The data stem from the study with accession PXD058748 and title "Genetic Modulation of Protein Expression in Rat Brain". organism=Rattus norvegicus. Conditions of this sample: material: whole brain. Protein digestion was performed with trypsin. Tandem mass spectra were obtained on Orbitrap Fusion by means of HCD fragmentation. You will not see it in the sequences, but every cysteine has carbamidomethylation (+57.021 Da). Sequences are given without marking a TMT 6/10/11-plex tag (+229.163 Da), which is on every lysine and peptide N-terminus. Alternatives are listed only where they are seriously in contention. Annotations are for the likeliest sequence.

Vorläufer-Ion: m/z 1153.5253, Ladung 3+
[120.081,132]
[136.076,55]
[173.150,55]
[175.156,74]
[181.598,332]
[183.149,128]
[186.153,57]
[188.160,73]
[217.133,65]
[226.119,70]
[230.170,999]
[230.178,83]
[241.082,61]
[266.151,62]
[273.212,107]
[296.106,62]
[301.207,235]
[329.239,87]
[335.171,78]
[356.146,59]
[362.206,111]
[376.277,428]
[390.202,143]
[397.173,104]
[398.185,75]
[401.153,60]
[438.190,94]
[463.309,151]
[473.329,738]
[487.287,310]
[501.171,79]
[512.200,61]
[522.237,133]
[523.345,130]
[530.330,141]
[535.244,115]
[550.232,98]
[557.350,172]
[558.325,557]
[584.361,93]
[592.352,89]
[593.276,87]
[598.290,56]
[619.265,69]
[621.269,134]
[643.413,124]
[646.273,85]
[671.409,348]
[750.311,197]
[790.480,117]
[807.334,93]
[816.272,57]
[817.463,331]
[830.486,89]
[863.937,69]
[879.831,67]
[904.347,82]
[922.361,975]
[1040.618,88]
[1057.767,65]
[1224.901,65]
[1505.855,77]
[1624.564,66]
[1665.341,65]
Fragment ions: 230.170 -> tag ion, 558.325 -> b3, 376.277 -> y1, 671.409 -> b4, 817.463 -> y5, 487.287 -> b2, 301.207 -> b1, 463.309 -> y2, 530.330 -> a3, 120.081 -> F immonium, 643.413 -> a4, 273.212 -> a1, 397.173 -> internal-PPSD, 592.352 -> y3, 512.200 -> internal-PPSDD, 136.076 -> Y immonium
Suggested sequence: AWALFPPSDDYDDTDDDDPFNPQESK (very likely)
Mods: only the fixed ones; Mass error: +0.7 ppm; Share of listed intensity explained: 41%; Bond coverage: 8 of 25; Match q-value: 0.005; From protein: Protein tweety homolog 1 (Ttyh1, P0C5X8); Precursor neutral mass: 3457.554 Da; Residues whose order the peaks leave open: F5-N21, P22-Q23